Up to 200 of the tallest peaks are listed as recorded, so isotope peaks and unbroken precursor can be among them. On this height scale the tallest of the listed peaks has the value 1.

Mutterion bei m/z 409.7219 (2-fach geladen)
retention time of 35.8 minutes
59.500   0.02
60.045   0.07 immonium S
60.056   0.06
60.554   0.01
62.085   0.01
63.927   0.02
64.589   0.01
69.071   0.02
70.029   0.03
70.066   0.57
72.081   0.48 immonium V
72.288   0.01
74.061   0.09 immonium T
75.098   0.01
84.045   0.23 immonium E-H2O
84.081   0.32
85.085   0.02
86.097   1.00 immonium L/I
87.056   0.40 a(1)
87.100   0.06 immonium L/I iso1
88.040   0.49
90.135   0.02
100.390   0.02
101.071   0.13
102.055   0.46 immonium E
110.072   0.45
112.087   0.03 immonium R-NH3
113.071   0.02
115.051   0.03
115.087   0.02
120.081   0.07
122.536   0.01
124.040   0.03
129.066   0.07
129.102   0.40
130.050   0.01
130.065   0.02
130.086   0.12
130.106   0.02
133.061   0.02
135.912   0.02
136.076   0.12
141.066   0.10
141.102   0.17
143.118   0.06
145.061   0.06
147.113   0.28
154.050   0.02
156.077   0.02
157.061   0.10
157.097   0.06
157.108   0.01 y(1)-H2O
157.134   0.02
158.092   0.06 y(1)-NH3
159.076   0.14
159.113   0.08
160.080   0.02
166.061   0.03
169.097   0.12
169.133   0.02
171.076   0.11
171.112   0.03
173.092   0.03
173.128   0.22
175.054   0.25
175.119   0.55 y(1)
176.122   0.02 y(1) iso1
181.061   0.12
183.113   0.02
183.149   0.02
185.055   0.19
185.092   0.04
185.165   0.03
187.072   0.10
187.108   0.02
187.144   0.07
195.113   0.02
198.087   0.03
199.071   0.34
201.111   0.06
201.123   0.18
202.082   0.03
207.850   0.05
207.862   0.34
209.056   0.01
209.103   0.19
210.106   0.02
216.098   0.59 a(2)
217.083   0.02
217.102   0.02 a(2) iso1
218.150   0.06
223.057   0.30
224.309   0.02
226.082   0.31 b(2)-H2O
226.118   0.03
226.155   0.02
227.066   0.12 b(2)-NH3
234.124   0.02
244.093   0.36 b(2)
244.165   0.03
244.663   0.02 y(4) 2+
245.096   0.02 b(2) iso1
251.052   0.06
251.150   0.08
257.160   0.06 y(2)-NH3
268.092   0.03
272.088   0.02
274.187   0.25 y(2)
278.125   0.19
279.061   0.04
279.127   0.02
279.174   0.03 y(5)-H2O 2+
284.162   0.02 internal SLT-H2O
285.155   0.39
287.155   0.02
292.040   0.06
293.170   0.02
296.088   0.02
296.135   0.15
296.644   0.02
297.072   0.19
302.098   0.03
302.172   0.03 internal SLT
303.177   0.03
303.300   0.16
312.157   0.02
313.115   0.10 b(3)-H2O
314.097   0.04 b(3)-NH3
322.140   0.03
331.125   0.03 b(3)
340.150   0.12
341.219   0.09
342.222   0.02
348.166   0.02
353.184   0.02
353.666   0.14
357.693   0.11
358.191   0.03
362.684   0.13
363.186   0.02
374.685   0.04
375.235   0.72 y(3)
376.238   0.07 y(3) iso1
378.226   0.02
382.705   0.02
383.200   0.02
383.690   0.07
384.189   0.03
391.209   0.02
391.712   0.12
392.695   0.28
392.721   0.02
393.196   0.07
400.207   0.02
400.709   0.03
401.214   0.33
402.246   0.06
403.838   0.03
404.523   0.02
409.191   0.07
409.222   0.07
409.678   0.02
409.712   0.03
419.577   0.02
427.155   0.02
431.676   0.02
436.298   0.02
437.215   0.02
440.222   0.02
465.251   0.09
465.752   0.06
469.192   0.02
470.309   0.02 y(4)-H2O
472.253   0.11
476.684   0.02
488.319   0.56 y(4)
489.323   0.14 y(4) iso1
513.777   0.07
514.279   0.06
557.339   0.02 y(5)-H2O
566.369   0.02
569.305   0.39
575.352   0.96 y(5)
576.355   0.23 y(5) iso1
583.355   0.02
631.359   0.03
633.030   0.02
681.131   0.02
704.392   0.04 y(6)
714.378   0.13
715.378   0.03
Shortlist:
1. NESLTVR, probability 99%
PTMs: none
Theoretical neutral mass: 817.4294 Da
Precursor error: -0.2 ppm
Matched intensity: 40%
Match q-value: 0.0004
Source protein: Nuclear mitotic apparatus protein 1 (Numa1, E9Q7G0)
Position in protein: 283-289
Residues the ladder does not order: none

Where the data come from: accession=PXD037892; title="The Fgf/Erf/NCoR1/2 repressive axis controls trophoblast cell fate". Source species: Mus musculus. Sample details: strain: TSGFP trophoblast stem cell line; material: trophoblast stem cells; genotype: Tbl1x-3xFlag overexpression; treatment: PD0325901; dose: 3 µM; extract: anti-FLAG co-immunoprecipitation of nuclear extract, on-bead digest; method: Q Exactive HF. The enzyme used for digestion was trypsin. Fragmented using HCD.